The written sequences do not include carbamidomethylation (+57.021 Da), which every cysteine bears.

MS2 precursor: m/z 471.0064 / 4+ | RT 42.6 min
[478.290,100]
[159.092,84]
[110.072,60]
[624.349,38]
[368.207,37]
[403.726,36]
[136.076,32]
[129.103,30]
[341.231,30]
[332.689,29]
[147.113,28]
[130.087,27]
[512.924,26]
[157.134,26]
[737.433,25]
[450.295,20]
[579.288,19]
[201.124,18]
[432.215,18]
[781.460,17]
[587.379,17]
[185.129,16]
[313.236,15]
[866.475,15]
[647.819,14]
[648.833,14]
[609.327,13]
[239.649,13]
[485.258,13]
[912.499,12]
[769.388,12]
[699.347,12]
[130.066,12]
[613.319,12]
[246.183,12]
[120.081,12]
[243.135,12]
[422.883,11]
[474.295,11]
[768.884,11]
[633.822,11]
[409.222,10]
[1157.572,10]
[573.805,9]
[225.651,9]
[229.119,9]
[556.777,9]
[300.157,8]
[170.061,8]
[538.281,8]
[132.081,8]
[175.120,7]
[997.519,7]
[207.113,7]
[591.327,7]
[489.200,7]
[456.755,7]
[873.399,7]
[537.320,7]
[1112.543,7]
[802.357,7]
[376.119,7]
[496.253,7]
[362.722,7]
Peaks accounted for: 110.072 = H immonium; 129.103 = y1-H2O; 130.087 = y1-NH3; 136.076 = Y immonium; 147.113 = y1; 157.134 = int(AI-CO); 159.092 = W immonium; 185.129 = int(AI); 201.124 = int(EV-CO); 229.119 = int(EV); 239.649 = b4²⁺; 243.135 = int(IE); 246.183 = y2; 313.236 = a3; 332.689 = b5²⁺; 341.231 = b3; 362.722 = y6²⁺; 368.207 = b6²⁺; 403.726 = b7²⁺; 432.215 = b11³⁺; 450.295 = a4; 456.755 = y8²⁺; 474.295 = y4; 478.290 = b4; 485.258 = b8²⁺; 512.924 = b13³⁺; 538.281 = y9²⁺; 573.805 = y10²⁺; 579.288 = b10²⁺; 587.379 = y5; 609.327 = y11²⁺; 647.819 = b11²⁺; 768.884 = b13²⁺; 769.388 = b13²⁺+i; 781.460 = y7; 912.499 = y8; 1157.572 = b10
Rank 1: RAIHWAAYMGHIEVVK [99%]
Modifications: none | Molecular formula: C87H133N25O20S | Monoisotopic mass: 1879.9879 Da | Bonds covered: 13 of 15 | Neutral mass: 1879.996 Da | Order taken from the database: R1-I3

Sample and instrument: organism=Homo sapiens. Digestion of the proteins employed trypsin. Fragmented using HCD.